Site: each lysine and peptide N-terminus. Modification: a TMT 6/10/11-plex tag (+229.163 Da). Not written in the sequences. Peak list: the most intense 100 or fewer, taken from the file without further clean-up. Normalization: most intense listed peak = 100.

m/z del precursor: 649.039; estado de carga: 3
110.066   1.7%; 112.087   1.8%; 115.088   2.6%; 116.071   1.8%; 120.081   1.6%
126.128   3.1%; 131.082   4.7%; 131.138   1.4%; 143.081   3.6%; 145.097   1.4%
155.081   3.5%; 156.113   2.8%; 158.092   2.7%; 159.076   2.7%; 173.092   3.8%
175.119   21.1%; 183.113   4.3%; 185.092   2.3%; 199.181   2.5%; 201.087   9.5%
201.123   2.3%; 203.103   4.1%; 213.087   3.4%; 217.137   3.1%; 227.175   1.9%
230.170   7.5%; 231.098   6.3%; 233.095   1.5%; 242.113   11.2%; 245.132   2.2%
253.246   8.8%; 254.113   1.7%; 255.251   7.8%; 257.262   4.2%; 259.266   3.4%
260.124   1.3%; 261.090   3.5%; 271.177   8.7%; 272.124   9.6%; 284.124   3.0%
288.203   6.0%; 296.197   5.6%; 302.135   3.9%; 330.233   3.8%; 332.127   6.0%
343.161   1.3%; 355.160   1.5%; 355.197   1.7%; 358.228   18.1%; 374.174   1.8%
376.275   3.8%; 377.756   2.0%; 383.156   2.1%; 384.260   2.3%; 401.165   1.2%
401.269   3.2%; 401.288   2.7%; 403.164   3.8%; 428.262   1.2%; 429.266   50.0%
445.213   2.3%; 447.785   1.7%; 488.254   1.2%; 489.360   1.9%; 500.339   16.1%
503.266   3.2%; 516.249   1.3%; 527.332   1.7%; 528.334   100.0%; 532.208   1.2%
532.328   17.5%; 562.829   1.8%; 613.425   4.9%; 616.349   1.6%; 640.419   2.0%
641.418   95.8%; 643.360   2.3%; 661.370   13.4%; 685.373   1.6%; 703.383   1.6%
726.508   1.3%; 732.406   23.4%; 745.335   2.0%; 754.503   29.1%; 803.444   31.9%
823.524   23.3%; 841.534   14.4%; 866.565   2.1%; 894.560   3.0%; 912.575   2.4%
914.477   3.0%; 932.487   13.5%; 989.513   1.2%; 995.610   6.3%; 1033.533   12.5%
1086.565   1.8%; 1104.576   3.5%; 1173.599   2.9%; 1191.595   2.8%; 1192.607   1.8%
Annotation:
| m/z | ion |
|---|---|
| 175.119 | y1 +R |
| 288.203 | y2 +L |
| 401.288 | y3 +I |
| 532.328 | y4 +M |
| 661.370 | y5 +E |
| 732.406 | y6 +A |
| 803.444 | y7 +A |
| 932.487 | y8 +E |
| 1033.533 | y9 +T |
| 1104.576 | y10 +A |
| 1191.595 | y11 +S |
| 358.228 | b1 +Q |
| 429.266 | b2 +A |
| 528.334 | b3 +V |
| 641.418 | b4 +L |
| 754.503 | b5 +L |
| 841.534 | b6 +S |
| 912.575 | b7 +A |
| 158.092 | y1-NH3 |
| 271.177 | y2-NH3 |
| 384.260 | y3-NH3 |
| 914.477 | y8-H2O |
| 1086.565 | y10-H2O |
| 1173.599 | y11-H2O |
| 823.524 | b6-H2O |
| 894.560 | b7-H2O |
| 995.610 | b8-H2O |
| 330.233 | a1 |
| 401.269 | a2 |
| 500.339 | a3 |
| 613.425 | a4 |
| 726.508 | a5 |
| 643.360 | p-NH3+++ |
| 115.088 | internal AA-CO |
| 131.082 | internal SA-CO |
| 143.081 | internal AA |
| 145.097 | internal AT-CO |
| 155.081 | internal AT-H2O |
| 159.076 | internal SA |
| 173.092 | internal AT |
| 183.113 | internal LS-H2O |
| 199.181 | internal LL-CO |
| 201.087 | internal EA |
| 201.123 | internal LS |
| 203.103 | internal TE-CO |
| 213.087 | internal TE-H2O |
| 217.137 | internal MI-CO |
| 227.175 | internal LL |
| 231.098 | internal TE |
| 233.095 | internal EM-CO |
| 242.113 | internal SAT-H2O |
| 245.132 | internal MI |
| 254.113 | internal EAA-H2O |
| 260.124 | internal SAT |
| 261.090 | internal EM |
| 272.124 | internal EAA |
| 284.124 | internal ATE-H2O |
| 302.135 | internal ATE |
| 332.127 | internal AEM |
| 374.174 | internal EMI |
| 401.165 | internal EAAE |
| 403.164 | internal AAEM |
| 445.213 | internal AEMI |
| 112.087 | imm R-NH3 |
| 230.170 | whole tag |
| 126.128 | tag reporter |
| 131.138 | tag reporter |
| 1192.607 | y11 M+1 |
Candidate peptides:
1. QAVLLSATEAAEMILR (99%)
Cleavages seen: 15 of 15 | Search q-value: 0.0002 | Source protein: CCT-beta (KIW84_034237, A0A9D4XY30) | Residues: 496-511 | Measured neutral mass: 1944.095 Da

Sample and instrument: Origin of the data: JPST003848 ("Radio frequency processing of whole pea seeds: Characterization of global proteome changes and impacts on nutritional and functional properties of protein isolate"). Sample organism: Lathyrus oleraceus subsp. oleraceus. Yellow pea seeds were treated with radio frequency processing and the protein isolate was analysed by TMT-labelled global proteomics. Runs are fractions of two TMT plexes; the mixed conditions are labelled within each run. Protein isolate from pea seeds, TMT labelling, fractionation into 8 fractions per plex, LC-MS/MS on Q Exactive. Recorded for this sample: material: seed protein isolate. The protease here was trypsin. Acquisition was done on Q Exactive.